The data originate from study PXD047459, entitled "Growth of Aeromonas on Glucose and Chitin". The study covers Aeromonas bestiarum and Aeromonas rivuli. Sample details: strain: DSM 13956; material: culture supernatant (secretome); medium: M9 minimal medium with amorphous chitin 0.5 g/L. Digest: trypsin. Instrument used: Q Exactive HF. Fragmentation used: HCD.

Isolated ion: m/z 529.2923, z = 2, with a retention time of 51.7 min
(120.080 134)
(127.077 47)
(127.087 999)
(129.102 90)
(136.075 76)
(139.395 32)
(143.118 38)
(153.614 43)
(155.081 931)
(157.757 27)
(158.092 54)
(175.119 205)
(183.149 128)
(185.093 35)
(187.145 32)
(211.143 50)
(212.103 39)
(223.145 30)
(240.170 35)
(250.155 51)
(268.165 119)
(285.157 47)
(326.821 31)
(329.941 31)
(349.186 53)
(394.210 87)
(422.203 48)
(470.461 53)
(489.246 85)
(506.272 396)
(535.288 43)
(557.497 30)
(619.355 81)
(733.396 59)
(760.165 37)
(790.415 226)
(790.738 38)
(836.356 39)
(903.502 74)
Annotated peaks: {"a2": 127.09, "b2": 155.08, "y4": 506.27, "y7": 790.42, "y1": 175.12, "Imm-F": 120.08, "internal PL-CO": 183.15, "b3": 268.17, "y4-NH3": 489.25, "y5": 619.36, "y8": 903.50, "y6": 733.40, "y1-NH3": 158.09, "b3-H2O": 250.16, "internal PL": 211.14, "b5-NH3": 422.20, "internal LGN": 285.16, "b6-NH3": 535.29, "a3": 240.17, "internal PS": 185.09}
Top hit: GPLGNIPSFR
Confidence: 0.99
Chemical formula: C48H76N14O13; Calculated monoisotopic mass: 1056.5716 Da; Matched intensity: 82%; Bonds covered: 6 of 9; Neutral mass: 1056.570 Da; Residues whose order the peaks leave open: G1-P2, P7-F9